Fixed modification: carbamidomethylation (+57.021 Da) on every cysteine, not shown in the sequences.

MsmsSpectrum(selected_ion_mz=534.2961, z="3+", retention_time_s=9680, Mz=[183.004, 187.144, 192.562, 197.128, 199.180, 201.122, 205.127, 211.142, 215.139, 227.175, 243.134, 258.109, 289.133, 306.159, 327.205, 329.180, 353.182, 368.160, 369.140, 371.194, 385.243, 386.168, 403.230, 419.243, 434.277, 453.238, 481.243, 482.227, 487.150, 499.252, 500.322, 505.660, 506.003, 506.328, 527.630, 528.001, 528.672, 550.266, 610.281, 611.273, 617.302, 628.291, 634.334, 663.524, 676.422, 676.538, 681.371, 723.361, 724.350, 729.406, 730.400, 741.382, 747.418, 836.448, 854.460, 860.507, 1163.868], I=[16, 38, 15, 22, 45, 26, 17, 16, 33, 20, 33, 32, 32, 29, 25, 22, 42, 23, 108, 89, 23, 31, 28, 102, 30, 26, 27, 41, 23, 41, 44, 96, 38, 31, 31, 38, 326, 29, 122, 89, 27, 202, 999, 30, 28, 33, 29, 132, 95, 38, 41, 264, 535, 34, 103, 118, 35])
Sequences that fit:
- QEQLELLITNLMR	high
PTMs: none | Elemental formula: C69H121N19O22S | Error: +0.7 ppm | Source protein: Protein Spindly (SPDL1, Q96EA4) | Location: 191-203 | Organism: Homo sapiens | Neutral mass: 1599.866 Da | Residues whose order the peaks leave open: Q1-E2, T9-N10, M12-R13
Labelled peaks:
306.159	y2
419.243	y3
634.334	y5
747.418	y6
860.507	y7
258.109	b2
386.168	b3
499.252	b4
628.291	b5
741.382	b6
854.460	b7
289.133	y2-17
617.302	y5-17
729.406	y6-18
730.400	y6-17
368.160	b3-18
369.140	b3-17
481.243	b4-18
482.227	b4-17
610.281	b5-18
611.273	b5-17
723.361	b6-18
724.350	b6-17
836.448	b7-18
187.144	int. IT-28
197.128	int. IT-18
199.180	int. LL-28
215.139	int. IT
227.175	int. LL
243.134	int. LE
329.180	int. ITN
353.182	int. EQL-18
371.194	int. EQL

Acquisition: Biological source: Homo sapiens. For digestion, trypsin was used. Fragmentation type: HCD.